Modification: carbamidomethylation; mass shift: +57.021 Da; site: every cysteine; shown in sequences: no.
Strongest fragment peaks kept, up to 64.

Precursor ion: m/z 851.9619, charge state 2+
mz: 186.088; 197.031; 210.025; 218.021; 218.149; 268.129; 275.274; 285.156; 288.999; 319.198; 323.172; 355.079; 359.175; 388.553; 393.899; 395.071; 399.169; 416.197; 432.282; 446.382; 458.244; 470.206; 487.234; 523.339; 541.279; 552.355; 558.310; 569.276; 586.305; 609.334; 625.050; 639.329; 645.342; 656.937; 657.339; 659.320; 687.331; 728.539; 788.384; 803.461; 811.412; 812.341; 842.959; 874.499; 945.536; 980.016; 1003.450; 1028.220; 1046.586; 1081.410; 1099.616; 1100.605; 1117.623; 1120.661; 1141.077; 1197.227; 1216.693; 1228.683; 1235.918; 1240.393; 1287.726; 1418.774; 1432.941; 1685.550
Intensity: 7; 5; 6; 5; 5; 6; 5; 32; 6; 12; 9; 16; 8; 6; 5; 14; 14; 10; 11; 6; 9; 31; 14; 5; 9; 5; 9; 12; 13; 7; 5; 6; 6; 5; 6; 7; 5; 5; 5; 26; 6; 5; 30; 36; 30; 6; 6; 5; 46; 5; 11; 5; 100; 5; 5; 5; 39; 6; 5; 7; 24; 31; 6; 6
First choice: QGVMAVATAAGNTVITAK
Confidence: 0.99
Elemental formula: C72H127N21O24S | Intensity explained: 72% | Bonds covered: 12 of 17 | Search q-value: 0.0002 | Source protein: Conserved domain protein (cbdbA1368, A0A916NZY3) | Location: 241-258 | Neutral mass: 1701.909 Da
Peak identities:
ion	m/z
y2	218.149
y3	319.198
y4	432.282
y8	803.461
y9	874.499
y10	945.536
y11	1046.586
y12	1117.623
y13	1216.693
y14	1287.726
y15	1418.774
b2	186.088
b3	285.156
b4	416.197
b5	487.234
b6	586.305
b7	657.339
y12-H2O	1099.616
y12-NH3	1100.605
b3-NH3	268.129
b4-NH3	399.169
b5-NH3	470.206
b6-NH3	569.276
b7-H2O	639.329
b9-H2O	811.412
a6	558.310
parent-H2O++	842.959
internal GVMA	359.175

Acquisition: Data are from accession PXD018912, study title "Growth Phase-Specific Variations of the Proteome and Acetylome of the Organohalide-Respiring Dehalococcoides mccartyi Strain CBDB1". Sample organism: Dehalococcoides mccartyi CBDB1. Recorded for this sample: strain: CBDB1; material: cells; medium: carbonate-buffered synthetic medium with acetate, hydrogen and 1,2,3-trichlorobenzene. Proteins were digested with trypsin.